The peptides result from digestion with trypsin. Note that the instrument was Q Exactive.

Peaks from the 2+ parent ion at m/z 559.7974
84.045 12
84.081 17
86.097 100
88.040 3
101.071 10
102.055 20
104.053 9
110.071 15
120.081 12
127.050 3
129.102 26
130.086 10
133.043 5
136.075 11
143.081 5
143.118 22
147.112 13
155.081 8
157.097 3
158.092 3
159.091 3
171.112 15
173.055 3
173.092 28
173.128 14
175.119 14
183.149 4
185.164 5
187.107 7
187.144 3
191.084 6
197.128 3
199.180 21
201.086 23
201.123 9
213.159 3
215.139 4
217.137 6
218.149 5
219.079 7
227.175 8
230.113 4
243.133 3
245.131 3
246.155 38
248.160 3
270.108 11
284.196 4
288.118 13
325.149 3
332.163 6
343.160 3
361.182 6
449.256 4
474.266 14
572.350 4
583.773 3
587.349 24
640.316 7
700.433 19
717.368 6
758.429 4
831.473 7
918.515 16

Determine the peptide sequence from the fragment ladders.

The precursor ion (m/z 559.7974, charge 2+) has a neutral mass of 1117.580 Da.

The y-ion series, read from the C-terminus, with a start of 19.018 (water plus a proton):
y1 175.119: +156.101 = R
y2 246.155: +71.036 = A
y3 361.182: +115.027 = D
y4 474.266: +113.084 = L/I
y5 587.349: +113.083 = L/I
y6 700.433: +113.084 = L/I
y7 831.473: +131.040 = M
The last y ion falls 287.11 short of MH+, which corresponds to a gap that fits T + W (order open)

b ions in order from the N-terminus, measured from a proton (1.007):
b2 201.086: +200.079 = a gap that fits A + E (order open)
b3 288.118: +87.032 = S

So far the sequence reads {200.079}SMLLLDAR, with masses in place of the unread parts. Each L may be isoleucine.

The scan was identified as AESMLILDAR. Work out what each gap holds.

AE weighs 200.080, for the gap of 200.079.
Its calculated mass is 1117.580 Da, and the precursor gives 1117.580.

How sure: 99%
Fragment ions:
175.119: y1
246.155: y2
361.182: y3
474.266: y4
587.349: y5
700.433: y6
831.473: y7
201.086: b2
288.118: b3
158.092: y1-NH3
270.108: b3-H2O
173.092: a2
191.084: internal SM-CO
199.180: internal LI-CO
217.137: internal ML-CO
219.079: internal SM
227.175: internal LI
245.131: internal ML
332.163: internal SML
84.045: imm(E-H2O)
86.097: imm(L/I)
88.040: imm(D)
102.055: imm(E)
104.053: imm(M)